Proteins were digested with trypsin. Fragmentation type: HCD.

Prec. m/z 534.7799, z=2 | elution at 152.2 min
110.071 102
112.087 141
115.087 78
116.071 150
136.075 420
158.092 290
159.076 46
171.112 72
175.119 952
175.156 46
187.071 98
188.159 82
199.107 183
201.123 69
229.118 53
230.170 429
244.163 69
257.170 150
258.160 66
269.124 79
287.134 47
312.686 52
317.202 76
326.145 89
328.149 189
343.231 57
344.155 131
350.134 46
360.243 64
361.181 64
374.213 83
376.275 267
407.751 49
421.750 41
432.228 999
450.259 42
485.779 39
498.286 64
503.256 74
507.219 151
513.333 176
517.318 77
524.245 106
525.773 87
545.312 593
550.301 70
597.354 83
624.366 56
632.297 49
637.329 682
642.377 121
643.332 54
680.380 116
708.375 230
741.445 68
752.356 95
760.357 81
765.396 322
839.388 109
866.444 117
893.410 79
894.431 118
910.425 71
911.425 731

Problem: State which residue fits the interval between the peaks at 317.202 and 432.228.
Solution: The separation is 115.026, consistent with aspartate (D) at residue mass 115.027.

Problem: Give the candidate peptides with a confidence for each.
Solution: {"[TMT6plex]-SDIYGER": "99%"}

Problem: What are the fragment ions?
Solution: 112.09 Imm-R-NH3, 136.08 Imm-Y, 158.09 y1-NH3, 159.08 int. GE-CO, 175.12 y1, 187.07 int. GE, 201.12 int. DI-CO, 229.12 int. DI, 230.17 cleaved tag, 287.13 y2-NH3, 317.20 b1, 344.16 y3-NH3, 350.13 int. YGE, 361.18 y3, 432.23 b2, 507.22 y4-NH3, 517.32 a3, 524.25 y4, 525.77 precursor-H2O++, 545.31 b3, 637.33 y5, 680.38 a4, 708.38 b4, 752.36 y6, 765.40 b5, 866.44 a6, 894.43 b6

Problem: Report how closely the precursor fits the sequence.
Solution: +0.2 ppm, based on a calculated m/z of 534.7798.

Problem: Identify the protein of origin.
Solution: Acetohydroxy-acid reductoisomerase (CHLRE_10g434750v5, A8IAT4), residues 270 to 276.